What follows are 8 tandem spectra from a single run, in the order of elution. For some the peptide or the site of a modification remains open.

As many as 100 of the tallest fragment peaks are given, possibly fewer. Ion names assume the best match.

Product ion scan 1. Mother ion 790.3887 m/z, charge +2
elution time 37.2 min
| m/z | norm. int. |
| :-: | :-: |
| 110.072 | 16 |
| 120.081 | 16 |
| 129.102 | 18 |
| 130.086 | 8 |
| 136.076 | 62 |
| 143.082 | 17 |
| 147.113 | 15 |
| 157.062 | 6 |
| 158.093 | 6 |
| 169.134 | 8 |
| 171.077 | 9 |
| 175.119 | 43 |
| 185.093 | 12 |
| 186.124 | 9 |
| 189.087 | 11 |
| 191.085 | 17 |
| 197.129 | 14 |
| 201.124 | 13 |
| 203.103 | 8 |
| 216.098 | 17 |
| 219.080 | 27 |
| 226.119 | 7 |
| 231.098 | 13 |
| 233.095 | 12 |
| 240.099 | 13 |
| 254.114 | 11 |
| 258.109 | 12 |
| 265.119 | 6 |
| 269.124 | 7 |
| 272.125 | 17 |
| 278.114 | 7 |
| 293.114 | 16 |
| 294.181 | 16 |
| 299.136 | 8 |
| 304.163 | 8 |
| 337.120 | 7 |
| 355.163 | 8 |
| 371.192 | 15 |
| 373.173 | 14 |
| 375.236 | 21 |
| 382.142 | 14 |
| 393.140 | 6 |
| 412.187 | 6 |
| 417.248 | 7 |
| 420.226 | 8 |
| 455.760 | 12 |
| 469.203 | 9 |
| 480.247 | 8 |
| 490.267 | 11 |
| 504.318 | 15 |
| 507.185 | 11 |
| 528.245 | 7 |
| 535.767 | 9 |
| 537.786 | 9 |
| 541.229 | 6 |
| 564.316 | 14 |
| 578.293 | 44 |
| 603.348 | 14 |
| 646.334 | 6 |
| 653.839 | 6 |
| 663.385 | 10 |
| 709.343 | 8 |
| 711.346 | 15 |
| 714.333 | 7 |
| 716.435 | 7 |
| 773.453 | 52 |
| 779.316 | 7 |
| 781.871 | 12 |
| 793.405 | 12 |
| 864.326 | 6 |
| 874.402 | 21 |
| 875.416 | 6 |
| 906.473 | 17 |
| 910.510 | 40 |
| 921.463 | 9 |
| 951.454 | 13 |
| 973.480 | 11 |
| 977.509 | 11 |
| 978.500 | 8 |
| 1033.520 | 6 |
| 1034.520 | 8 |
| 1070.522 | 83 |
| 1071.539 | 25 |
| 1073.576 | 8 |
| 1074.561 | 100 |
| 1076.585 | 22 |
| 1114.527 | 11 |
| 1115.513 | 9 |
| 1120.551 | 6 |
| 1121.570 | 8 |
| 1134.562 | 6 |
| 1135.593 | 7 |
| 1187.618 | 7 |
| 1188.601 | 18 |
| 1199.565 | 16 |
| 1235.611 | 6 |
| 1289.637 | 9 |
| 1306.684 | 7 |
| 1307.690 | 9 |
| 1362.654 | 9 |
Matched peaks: 175.119 = y1, 375.236 = y3, 490.267 = y4, 603.348 = y5, 716.435 = y6, 773.453 = y7, 910.510 = y8, 455.760 = y8^2, 1073.576 = y9, 1187.618 = y10, 278.114 = b2, 393.140 = b3, 507.185 = b4, 864.326 = b7, 158.093 = y1-NH3, 781.871 = p-NH3^2, 110.072 = imm(H), 136.076 = imm(Y)
Assignment: YNDNYHGLIDTVR [0.90]
Monoisotopic mass: 1578.7427 Da

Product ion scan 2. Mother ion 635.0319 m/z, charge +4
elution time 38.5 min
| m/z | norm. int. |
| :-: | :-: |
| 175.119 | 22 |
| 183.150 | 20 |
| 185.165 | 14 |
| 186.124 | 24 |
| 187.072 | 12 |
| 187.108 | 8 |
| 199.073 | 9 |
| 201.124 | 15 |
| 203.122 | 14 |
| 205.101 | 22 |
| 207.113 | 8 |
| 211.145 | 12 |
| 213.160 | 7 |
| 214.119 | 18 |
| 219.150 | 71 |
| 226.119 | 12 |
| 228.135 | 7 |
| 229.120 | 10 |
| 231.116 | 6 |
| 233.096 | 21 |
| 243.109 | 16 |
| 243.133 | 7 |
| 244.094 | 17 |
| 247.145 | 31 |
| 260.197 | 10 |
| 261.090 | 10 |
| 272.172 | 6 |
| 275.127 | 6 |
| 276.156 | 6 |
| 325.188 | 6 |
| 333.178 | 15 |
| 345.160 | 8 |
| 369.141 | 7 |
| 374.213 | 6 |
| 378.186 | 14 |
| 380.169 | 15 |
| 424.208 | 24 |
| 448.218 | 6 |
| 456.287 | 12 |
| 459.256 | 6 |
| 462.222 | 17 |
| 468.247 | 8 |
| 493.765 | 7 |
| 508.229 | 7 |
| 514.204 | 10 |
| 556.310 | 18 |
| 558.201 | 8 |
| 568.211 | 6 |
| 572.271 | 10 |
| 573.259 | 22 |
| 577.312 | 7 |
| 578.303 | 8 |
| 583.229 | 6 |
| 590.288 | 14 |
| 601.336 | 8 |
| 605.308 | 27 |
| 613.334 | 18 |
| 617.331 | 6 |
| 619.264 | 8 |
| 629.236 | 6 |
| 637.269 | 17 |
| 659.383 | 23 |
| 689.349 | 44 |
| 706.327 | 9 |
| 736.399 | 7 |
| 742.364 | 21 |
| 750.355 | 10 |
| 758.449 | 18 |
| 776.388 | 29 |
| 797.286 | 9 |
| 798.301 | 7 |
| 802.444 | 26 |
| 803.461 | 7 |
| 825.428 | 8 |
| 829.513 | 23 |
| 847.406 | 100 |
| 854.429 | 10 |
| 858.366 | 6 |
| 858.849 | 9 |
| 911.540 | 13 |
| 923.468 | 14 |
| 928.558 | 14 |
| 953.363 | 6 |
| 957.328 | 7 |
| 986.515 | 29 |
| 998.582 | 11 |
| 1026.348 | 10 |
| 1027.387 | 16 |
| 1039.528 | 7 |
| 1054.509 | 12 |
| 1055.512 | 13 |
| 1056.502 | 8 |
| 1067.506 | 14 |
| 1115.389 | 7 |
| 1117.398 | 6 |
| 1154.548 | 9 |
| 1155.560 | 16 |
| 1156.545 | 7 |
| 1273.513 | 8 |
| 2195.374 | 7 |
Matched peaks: 243.109 = y2, 380.169 = y3, 508.229 = y4, 637.269 = y5, 750.355 = y6, 847.406 = y7, 424.208 = y7^2, 247.145 = b2, 378.186 = b3, 619.264 = y5-H2O, 219.150 = a2, 468.247 = internal PLEQ, 605.308 = internal PLEQH, 742.364 = internal PLEQHH
Assignment: FVMVPHGTDC(+57.02)EC(+57.02)SAVPLEQHHS [0.90]
Monoisotopic mass: 2536.0933 Da
Likely interfering peptide: NVMFYGPPGTGK (2+, m/z 634.31): 214.119 = b2, 345.160 = b3, 459.256 = y5, 556.310 = y6, 613.334 = y7, 923.468 = y9, 1054.509 = y10

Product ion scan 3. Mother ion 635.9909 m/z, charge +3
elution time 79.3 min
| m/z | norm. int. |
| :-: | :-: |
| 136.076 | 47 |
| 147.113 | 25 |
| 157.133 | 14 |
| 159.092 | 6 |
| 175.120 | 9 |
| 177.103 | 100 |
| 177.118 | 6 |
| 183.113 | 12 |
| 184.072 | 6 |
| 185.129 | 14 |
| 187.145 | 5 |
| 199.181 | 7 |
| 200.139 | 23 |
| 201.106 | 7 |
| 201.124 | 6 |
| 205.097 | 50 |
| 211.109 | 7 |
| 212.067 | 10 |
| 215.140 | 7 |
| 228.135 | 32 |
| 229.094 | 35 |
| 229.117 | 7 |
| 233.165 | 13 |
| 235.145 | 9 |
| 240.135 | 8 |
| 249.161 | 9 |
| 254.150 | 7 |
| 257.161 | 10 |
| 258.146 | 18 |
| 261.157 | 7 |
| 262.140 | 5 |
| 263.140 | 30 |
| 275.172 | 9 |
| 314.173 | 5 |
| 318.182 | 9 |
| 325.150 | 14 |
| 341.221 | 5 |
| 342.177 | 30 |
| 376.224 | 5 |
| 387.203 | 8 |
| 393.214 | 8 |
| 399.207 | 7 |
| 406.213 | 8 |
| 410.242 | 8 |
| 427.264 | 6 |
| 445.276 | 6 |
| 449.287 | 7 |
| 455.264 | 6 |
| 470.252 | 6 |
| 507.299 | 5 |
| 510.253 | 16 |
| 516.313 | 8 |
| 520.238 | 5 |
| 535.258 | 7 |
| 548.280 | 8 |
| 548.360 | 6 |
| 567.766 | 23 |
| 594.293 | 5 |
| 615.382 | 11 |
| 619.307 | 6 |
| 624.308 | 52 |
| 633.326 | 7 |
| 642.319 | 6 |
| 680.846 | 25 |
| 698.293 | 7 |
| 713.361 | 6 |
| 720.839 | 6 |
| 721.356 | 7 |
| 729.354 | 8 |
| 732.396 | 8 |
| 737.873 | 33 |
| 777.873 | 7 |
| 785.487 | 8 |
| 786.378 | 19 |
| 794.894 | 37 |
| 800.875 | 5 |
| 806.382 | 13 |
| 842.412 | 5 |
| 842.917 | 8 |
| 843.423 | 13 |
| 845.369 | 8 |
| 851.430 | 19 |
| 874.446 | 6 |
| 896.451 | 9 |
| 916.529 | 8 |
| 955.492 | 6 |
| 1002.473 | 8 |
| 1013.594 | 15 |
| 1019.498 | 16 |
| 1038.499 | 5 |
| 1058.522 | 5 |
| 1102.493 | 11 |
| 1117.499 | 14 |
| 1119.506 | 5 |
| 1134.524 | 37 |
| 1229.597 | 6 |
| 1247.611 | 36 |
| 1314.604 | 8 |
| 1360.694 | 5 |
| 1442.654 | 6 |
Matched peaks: 147.113 = y1, 275.172 = y2, 406.213 = y3, 535.258 = y4, 806.382 = y6, 1019.498 = y8, 510.253 = y8^2, 1134.524 = y9, 567.766 = y9^2, 1247.611 = y10, 624.308 = y10^2, 1360.694 = y11, 680.846 = y11^2, 737.873 = y12^2, 794.894 = y13^2, 851.430 = y14^2, 205.097 = b2, 318.182 = b3, 257.161 = y2-H2O, 258.146 = y2-NH3, 1002.473 = y8-NH3, 1117.499 = y9-NH3, 1229.597 = y10-H2O, 729.354 = y12-NH3^2, 786.378 = y13-NH3^2, 842.917 = y14-NH3^2, 177.103 = a2, 200.139 = internal LN-CO, 201.124 = internal ID-CO, 228.135 = internal LN, 229.094 = internal NN, 229.117 = internal ID, 341.221 = internal NLI, 342.177 = internal LNN, 455.264 = internal LNNL, 843.423 = y14-NH3^2 isotope
Assignment: GFLNNLIDNVRDEMQK [0.99]
Monoisotopic mass: 1904.9414 Da
Likely interfering peptide: VYAADVLYPMAVVALANK (3+, m/z 636.68): 261.157 = y2, 263.140 = b2, 445.276 = y4, 516.313 = y5, 615.382 = y6, 619.307 = b6, 732.396 = b7, 785.487 = y8, 916.529 = y9

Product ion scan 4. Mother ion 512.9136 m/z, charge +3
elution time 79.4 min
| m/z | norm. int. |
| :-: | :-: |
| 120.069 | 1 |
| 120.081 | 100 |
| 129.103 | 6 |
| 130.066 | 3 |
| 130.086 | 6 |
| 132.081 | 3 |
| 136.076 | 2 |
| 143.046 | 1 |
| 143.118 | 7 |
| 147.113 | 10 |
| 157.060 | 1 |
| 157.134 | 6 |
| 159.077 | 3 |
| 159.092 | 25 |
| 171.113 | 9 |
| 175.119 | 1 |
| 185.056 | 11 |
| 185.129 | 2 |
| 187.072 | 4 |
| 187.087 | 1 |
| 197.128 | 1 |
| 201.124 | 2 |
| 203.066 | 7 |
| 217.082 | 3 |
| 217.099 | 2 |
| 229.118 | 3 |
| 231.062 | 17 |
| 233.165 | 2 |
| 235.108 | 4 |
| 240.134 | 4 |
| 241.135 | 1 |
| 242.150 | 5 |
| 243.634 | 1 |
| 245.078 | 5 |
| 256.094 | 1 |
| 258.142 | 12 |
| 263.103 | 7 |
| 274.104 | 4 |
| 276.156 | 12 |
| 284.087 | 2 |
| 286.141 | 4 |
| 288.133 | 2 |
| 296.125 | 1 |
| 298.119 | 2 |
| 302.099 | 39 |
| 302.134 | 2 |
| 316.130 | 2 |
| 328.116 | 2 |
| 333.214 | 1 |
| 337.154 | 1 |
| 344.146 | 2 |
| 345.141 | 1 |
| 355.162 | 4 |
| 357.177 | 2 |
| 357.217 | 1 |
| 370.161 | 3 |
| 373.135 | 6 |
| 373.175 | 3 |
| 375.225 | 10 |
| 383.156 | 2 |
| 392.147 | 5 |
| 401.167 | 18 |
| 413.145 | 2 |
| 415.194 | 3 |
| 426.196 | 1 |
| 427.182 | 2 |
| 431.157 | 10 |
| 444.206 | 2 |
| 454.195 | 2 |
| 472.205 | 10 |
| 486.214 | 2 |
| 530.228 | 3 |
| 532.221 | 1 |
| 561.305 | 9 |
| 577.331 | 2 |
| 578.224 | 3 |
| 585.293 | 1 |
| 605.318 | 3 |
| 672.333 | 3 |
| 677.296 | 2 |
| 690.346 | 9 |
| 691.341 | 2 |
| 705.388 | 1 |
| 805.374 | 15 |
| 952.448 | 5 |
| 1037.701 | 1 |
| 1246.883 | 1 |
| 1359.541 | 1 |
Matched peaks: 147.113 = y1, 276.156 = y2, 375.225 = y3, 561.305 = y4, 690.346 = y5, 805.374 = y6, 952.448 = y7, 231.062 = b2, 302.099 = b3, 401.167 = b4, 472.205 = b5, 585.293 = b6, 129.103 = y1-H2O, 130.086 = y1-NH3, 258.142 = y2-H2O, 357.217 = y3-H2O, 672.333 = y5-H2O, 284.087 = b3-H2O, 383.156 = b4-H2O, 454.195 = b5-H2O, 203.066 = a2, 274.104 = a3, 373.175 = a4, 444.206 = a5, 143.118 = internal AV-CO, 157.134 = internal AL-CO, 159.077 = internal DA-CO, 171.113 = internal AV, 185.129 = internal AL, 187.072 = internal DA, 201.124 = internal VE-CO, 217.082 = internal DE-CO, 229.118 = internal VE, 235.108 = internal FD-CO, 242.150 = internal AVA, 245.078 = internal DE, 263.103 = internal FD, 286.141 = internal DAV, 288.133 = internal EW-CO, 298.119 = internal EW-H2O, 316.130 = internal EW, 357.177 = internal DAVA, 392.147 = internal FDE, 413.145 = internal DEW-H2O, 431.157 = internal DEW, 530.228 = internal DEWV, 578.224 = internal FDEW, 120.081 = imm(F), 159.092 = imm(W)
Assignment: DDAVALFDEWVEK [0.99]
Monoisotopic mass: 1535.7144 Da

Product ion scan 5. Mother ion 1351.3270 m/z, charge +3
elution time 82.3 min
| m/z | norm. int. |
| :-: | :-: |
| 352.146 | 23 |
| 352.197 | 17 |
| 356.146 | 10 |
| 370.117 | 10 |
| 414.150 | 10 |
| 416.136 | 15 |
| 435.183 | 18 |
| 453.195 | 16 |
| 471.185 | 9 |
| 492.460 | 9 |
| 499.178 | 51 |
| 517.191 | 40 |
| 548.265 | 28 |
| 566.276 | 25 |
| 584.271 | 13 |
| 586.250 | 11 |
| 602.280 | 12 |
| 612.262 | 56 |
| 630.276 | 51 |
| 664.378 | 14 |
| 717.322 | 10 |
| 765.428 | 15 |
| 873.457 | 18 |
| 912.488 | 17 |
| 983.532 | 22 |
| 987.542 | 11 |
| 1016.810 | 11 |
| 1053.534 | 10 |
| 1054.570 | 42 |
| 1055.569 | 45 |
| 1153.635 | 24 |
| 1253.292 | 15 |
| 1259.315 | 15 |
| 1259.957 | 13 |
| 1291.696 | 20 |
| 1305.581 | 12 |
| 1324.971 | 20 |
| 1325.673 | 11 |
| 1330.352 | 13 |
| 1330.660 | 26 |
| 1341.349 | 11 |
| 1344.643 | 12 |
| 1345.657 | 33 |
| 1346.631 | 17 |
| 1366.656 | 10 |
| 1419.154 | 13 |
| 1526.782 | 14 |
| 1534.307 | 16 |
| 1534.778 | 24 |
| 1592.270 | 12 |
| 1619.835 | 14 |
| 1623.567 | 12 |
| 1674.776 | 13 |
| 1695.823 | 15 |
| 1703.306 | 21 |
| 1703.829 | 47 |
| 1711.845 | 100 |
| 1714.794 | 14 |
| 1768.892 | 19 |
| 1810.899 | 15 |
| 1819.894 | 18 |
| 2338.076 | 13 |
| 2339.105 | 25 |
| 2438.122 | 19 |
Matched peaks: 664.378 = y5, 765.428 = y6, 912.488 = y7, 983.532 = y8, 1054.570 = y9, 1153.635 = y10, 1619.835 = y14, 2338.076 = y20, 1711.845 = y30^2, 416.136 = b3, 517.191 = b4, 630.276 = b5, 1703.306 = y30-NH3^2, 352.146 = b3-CH4SO, 453.195 = b4-CH4SO, 499.178 = b4-H2O, 566.276 = b5-CH4SO, 612.262 = b5-H2O, 602.280 = a5, 1345.657 = p-NH3^3, 352.197 = internal HTI, 356.146 = internal PEE, 1055.569 = y9 isotope
Assignment: M(+15.99)MHTIPEEPVLAHIVSQMENESNQHVAAFTYNVLR [0.50] or MM(+15.99)HTIPEEPVLAHIVSQMENESNQHVAAFTYNVLR [0.35]
The fragments leave the site open.

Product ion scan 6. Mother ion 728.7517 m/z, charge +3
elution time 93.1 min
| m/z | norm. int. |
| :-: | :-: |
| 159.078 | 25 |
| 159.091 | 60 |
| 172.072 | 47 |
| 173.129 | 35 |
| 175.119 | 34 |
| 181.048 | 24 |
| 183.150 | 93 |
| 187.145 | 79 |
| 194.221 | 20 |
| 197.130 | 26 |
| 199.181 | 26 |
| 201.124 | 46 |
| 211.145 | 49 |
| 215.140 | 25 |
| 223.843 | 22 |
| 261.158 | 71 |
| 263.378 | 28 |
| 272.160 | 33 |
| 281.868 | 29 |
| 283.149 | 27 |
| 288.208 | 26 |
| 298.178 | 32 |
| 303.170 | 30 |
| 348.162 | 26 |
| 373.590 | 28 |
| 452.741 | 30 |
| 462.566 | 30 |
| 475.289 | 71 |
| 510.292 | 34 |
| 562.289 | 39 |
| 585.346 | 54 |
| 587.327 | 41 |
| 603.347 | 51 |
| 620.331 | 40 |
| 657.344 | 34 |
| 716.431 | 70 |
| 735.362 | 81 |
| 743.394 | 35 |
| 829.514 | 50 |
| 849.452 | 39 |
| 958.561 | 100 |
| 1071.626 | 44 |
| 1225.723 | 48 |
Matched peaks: 261.158 = y2, 475.289 = y4, 603.347 = y5, 716.431 = y6, 829.514 = y7, 958.561 = y8, 1225.723 = y11, 172.072 = b2, 298.178 = internal PLS, 562.289 = internal PLSYT
Assignment: GNPLSYTILGPIELIQTINK [0.90]
Monoisotopic mass: 2183.2202 Da

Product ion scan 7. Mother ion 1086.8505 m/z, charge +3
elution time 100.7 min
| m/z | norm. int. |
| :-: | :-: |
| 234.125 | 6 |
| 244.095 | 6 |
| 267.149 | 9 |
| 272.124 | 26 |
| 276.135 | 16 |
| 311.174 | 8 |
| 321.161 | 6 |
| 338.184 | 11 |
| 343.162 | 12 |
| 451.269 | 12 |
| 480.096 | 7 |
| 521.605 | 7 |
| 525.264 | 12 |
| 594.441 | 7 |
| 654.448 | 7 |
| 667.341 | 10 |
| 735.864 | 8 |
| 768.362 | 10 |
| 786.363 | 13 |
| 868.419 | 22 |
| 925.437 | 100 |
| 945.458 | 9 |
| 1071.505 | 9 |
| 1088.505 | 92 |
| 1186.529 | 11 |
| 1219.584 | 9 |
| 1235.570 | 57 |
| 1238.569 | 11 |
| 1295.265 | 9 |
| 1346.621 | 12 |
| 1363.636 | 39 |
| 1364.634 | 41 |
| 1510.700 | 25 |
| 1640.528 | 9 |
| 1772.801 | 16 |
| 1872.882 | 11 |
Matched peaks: 338.184 = y2, 451.269 = y3, 667.341 = y5, 868.419 = y7, 925.437 = y8, 1088.505 = y9, 1235.570 = y10, 1363.636 = y11, 1510.700 = y12, 1872.882 = y15, 272.124 = b3, 343.162 = b4, 786.363 = b8, 321.161 = y2-NH3, 1346.621 = y11-NH3, 525.264 = b6-H2O, 768.362 = b8-H2O, 244.095 = internal NE, 276.135 = internal FQ, 1364.634 = y11 isotope
Assignment: DGVASLNEGTLESLTNFFQFYGSNSELYR [0.90]
Monoisotopic mass: 3257.5153 Da

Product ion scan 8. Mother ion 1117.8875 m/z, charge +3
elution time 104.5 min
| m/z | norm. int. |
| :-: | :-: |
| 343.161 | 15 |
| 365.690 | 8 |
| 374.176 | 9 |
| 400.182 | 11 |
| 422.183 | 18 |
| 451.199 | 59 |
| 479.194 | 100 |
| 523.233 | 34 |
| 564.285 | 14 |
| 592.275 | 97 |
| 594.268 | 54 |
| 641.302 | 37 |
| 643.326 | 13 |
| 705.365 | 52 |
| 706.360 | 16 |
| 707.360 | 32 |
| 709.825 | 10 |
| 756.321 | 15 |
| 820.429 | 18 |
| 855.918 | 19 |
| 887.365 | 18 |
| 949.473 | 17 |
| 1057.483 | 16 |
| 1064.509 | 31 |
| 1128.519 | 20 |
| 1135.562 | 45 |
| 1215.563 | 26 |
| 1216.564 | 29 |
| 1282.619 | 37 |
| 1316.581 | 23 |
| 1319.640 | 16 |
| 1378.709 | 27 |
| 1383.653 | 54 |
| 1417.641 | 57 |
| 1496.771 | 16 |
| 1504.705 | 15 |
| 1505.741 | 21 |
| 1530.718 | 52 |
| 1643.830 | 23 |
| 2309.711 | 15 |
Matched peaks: 422.183 = y3, 523.233 = y4, 594.268 = y5, 707.360 = y6, 820.429 = y7, 949.473 = y8, 1064.509 = y9, 1135.562 = y10, 1282.619 = y11, 1383.653 = y12, 1496.771 = y13, 1643.830 = y14, 343.161 = b3, 400.182 = b4, 1215.563 = y22-NH3^2, 1319.640 = y24-NH3^2
Assignment: NDIGIIAAHGEQVADFGFLTFADELLATC(+57.02)SR [0.90]
Monoisotopic mass: 3350.6241 Da

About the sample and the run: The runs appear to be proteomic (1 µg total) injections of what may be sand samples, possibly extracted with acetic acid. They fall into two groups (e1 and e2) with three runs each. Protease used: trypsin. For these spectra the fragmentation method was HCD.